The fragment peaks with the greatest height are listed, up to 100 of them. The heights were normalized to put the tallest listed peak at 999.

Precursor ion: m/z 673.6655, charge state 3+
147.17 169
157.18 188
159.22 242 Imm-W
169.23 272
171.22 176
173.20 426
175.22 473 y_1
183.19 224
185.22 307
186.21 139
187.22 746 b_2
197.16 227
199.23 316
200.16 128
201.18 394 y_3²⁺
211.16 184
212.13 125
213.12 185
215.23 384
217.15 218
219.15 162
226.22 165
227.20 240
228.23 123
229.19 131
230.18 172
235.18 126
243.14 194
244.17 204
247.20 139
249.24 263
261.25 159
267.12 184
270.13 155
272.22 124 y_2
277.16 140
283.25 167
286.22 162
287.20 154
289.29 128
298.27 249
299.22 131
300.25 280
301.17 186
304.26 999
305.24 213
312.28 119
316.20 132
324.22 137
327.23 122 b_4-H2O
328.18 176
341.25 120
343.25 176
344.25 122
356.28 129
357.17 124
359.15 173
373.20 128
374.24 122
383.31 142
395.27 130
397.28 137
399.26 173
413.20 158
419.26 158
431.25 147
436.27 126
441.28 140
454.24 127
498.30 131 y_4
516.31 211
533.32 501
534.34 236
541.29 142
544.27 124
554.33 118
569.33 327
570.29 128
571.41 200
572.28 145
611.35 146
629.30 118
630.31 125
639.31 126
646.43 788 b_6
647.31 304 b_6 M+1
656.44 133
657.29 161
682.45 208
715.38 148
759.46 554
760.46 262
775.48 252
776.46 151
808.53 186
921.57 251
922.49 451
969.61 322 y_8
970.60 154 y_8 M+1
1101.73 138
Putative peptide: GESAWDGTFVIEKTPEPR
Match confidence: very likely, 95%
Mods: none; Elemental formula: C90H135N23O30; Precursor error: +0.1 ppm; Share of listed intensity explained: 18%; Bond coverage: 7 of 17; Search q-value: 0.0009; Protein: Titin isoform X1 (LOC408677, A0A7M7GXZ5); Residues: 248-265; Cleavage: one end was not made by the enzyme; Residues whose order the peaks leave open: G1-E2, S3-D6, G7-V10, I11-T14

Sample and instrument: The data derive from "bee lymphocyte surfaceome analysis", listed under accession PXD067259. Sampled organism(s): Apis mellifera. The sample: material: hemocytes; extract: cell-surface tryptic shaving peptides. Protein digestion was performed with trypsin. How were the spectra acquired? On Orbitrap Exploris 240, using HCD. Low-resolution MS/MS; allow 0.5 m/z on fragment masses.